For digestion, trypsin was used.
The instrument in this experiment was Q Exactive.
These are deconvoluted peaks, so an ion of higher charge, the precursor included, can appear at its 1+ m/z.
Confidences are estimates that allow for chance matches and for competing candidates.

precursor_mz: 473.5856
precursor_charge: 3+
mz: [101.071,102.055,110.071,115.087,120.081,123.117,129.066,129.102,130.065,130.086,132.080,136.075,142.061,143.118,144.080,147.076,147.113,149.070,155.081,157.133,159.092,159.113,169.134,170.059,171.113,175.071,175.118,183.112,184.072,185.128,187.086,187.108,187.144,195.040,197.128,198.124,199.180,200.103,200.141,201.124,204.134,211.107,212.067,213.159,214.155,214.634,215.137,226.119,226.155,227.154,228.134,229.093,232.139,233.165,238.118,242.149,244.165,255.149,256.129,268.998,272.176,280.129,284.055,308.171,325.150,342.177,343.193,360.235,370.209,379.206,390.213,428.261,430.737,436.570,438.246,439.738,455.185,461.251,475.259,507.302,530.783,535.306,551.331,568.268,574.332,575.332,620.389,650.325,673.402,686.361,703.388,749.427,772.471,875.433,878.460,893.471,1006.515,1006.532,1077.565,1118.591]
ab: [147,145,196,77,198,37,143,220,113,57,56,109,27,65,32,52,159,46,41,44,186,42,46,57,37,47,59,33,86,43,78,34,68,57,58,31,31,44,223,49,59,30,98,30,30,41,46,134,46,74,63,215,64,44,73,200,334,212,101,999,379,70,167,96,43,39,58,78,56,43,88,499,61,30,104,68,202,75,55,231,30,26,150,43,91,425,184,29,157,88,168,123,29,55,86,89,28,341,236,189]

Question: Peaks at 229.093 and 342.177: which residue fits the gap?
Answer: The gap amounts to 113.084; the matching residue is leucine or isoleucine (L/I) at residue mass 113.084.

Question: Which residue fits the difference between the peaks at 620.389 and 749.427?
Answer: The two peaks differ by 129.038; this matches glutamate (E), residue mass 129.043.

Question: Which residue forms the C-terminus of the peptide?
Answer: Lysine (K).

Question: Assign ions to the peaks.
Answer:
mz,ion
102.055,imm E
120.081,imm F
129.102,y1-H2O
130.086,y1-NH3
147.113,y1
200.103,AGA internal
212.067,b2-NH3
229.093,b2
242.149,LAG internal
325.150,b3-NH3
342.177,b3
360.235,y3
430.737,y7-H2O(2+)
439.738,y7(2+)
475.259,y8(2+)
507.302,y4
620.389,y5
749.427,y6
1006.532,y9
1077.565,y10

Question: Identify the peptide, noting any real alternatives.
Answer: NNLAGAEELFGRK, 0.99

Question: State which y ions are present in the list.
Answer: y1, y3, y4, y5, y6, y7, y8, y9 and y10.

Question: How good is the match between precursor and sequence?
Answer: Expected m/z 473.5844; deviation +2.5 ppm.

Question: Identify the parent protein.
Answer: Clathrin heavy chain (cltca, A0A286YAZ4), residues 355 to 367.